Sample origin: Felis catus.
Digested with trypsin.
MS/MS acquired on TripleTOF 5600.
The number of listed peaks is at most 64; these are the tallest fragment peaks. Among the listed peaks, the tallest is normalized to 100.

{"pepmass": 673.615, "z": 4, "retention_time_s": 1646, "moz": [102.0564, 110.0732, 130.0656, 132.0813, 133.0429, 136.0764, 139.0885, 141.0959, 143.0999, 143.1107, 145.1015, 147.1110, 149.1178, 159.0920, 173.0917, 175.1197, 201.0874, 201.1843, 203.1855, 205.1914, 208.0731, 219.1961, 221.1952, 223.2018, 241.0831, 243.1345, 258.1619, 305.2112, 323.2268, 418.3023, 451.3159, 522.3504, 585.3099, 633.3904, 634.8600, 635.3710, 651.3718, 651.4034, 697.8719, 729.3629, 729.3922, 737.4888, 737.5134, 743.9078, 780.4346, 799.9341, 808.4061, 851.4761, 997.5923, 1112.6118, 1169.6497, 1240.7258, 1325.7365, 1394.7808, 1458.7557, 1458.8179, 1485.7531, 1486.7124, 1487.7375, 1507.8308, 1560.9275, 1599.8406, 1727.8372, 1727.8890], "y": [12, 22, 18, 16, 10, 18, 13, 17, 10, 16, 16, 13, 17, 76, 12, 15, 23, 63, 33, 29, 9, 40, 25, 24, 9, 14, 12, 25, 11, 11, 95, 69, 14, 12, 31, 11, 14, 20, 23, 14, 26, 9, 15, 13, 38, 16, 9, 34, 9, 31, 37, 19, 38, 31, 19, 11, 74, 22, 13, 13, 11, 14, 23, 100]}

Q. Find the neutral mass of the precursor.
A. Using (m/z − 1.00728) × 4, the mass is 2690.431 Da.

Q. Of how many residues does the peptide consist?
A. The peptide has 16 residues.

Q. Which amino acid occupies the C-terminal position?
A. It is lysine (K).

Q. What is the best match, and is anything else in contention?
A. (+304.21)-K(+304.21)MEDGVGC(+57.02)LEIAEEAK(+304.21)
Chance of being right: 0.99

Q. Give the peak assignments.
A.
102.0564,imm E
133.0429,imm C(cam)
305.2112,tag ion
451.3159,y1
522.3504,y2
633.3904,y3-H2O
634.8600,b6^2+
651.4034,y3
737.5134,b1
780.4346,y4
799.9341,b9^2+
851.4761,y5
997.5923,b3
1112.6118,b4
1169.6497,b5
1325.7365,b7
1485.7531,b8
1727.8890,b10

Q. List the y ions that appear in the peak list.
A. y1, y2, y3, y4 and y5.